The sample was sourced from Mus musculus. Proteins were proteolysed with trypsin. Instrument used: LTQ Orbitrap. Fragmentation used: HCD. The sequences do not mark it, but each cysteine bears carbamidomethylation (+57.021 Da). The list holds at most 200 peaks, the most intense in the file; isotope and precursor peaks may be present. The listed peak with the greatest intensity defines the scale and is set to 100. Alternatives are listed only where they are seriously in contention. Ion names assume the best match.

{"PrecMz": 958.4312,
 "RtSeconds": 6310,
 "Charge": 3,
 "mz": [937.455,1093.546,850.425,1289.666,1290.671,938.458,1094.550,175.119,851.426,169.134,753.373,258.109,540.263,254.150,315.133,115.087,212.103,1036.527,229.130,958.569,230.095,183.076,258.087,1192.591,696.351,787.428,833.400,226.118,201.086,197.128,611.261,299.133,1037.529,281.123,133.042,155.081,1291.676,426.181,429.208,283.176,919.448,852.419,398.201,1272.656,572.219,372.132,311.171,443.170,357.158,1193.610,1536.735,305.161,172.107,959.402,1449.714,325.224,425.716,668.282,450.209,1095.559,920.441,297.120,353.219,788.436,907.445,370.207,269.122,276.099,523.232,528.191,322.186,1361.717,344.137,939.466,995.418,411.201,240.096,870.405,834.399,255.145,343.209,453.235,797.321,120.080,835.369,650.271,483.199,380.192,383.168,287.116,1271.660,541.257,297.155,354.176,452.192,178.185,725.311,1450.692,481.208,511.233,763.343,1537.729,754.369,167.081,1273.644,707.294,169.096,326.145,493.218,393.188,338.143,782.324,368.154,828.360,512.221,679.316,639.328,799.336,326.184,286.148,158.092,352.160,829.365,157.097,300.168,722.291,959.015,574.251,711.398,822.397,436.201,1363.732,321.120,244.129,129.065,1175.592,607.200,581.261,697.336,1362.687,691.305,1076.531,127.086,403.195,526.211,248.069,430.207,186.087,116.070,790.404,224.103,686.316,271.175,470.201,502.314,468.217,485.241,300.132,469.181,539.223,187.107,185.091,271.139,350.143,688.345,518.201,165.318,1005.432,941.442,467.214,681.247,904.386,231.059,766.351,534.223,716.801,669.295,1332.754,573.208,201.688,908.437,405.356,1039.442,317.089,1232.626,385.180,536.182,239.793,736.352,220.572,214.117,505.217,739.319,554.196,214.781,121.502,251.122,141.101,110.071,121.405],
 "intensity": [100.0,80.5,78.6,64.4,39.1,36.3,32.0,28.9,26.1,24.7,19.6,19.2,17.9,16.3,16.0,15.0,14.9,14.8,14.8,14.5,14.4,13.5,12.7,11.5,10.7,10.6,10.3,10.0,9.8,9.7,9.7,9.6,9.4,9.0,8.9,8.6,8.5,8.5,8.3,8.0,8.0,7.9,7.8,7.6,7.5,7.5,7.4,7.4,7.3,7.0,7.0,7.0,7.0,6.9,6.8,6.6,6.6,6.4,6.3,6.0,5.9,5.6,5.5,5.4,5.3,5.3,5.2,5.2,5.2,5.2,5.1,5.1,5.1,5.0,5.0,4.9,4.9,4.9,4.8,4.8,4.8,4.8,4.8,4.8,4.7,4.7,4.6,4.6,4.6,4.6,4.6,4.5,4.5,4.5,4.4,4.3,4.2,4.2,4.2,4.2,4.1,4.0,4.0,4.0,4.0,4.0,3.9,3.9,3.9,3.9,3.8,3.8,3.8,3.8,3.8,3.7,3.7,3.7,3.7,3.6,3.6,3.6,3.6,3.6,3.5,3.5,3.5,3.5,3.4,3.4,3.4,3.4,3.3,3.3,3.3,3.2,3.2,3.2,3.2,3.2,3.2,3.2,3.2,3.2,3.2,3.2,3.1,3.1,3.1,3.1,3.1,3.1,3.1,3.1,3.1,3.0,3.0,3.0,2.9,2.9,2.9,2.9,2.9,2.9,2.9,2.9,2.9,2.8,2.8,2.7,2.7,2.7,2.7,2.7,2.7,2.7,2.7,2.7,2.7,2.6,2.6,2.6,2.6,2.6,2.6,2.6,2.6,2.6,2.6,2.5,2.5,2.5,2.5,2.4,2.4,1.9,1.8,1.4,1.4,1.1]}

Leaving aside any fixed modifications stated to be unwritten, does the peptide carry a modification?
Yes, the peptide bears acetylation on the N-terminus.

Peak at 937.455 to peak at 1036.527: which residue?
The two peaks differ by 99.072; this matches valine (V), residue mass 99.068.

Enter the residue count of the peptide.
32 residues long.

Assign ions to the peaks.
- 175.119: y1+ +R
- 322.186: y2+ +F
- 453.235: y3+ +M
- 540.263: y4+ +S
- 639.328: y5+ +V
- 696.351: y6+ +G
- 753.373: y7+ +G
- 850.425: y8+ +P
- 425.716: y8++
- 937.455: y9+ +S
- 1036.527: y10+ +V
- 1093.546: y11+ +G
- 1289.666: y13+ +PV
- 1449.714: y14+ +C
- 1536.735: y15+ +S
- 201.086: b2+ +(ac)-SA
- 258.109: b3+ +G
- 315.133: b4+ +G
- 572.219: b6+ +PC
- 797.321: b9+ +PAG
- 1039.442: b13+
- 158.092: y1-NH3+
- 305.161: y2-NH3+
- 436.201: y3-NH3+
- 523.232: y4-NH3+
- 679.316: y6-NH3+
- 736.352: y7-NH3+
- 833.400: y8-NH3+
- 919.448: y9-H2O+
- 1076.531: y11-NH3+
- 1175.592: y12-NH3+
- 1271.660: y13-H2O+
- 1272.656: y13-NH3+
- 183.076: b2-H2O+
- 240.096: b3-H2O+
- 297.120: b4-H2O+
- 554.196: b6-H2O+
- 722.291: b8-H2O+
- 127.086: internal GP-CO
- 129.065: internal AG
- 141.101: internal PA-CO
- 155.081: internal GP
- 157.097: internal VG
- 167.081: internal SP-H2O
- 169.096: internal PA
- 169.134: internal PV-CO
- 185.091: internal SP
- 186.087: internal AGG
- 187.107: internal VS
- 197.128: internal PV
- 212.103: internal GGP
- 214.117: internal GGV
- 226.118: internal PAG
- 244.129: internal GVS
- 248.069: internal SC
- 254.150: internal PVG
- 297.155: internal PAGA
- 299.133: internal PGGS
- 311.171: internal PGGV
- 353.219: internal PVGV
- 354.176: internal PAGAG
- 357.158: internal CPV
- 372.132: internal GGPC
- 398.201: internal PGGVS
- 411.201: internal PAGAGG
- 426.181: internal PCPA
- 483.199: internal PCPAG
- 120.080: immonium F
- 133.042: immonium C(cam)
- 834.399: y8-NH3+ isotope
- 851.426: y8+ isotope
- 938.458: y9+ isotope
- 939.466: y9+ 2nd isotope
- 1037.529: y10+ isotope
- 1094.550: y11+ isotope
- 1095.559: y11+ 2nd isotope
- 1290.671: y13+ isotope
- 1291.676: y13+ 2nd isotope
- 1537.729: y15+ isotope

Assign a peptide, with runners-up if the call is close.
1. (ac)-SAGGPCPAGAGGGPGGSSCPVGVSPGGVSMFR | very strong

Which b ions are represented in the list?
b2, b3, b4, b6, b9 and b13.

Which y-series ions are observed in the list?
y1, y2, y3, y4, y5, y6, y7, y8, y9, y10, y11, y13, y14 and y15.

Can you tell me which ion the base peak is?
The peak at m/z 937.455 belongs to y9+, i.e. the last 9 residues (SPGGVSMFR), charge 1+.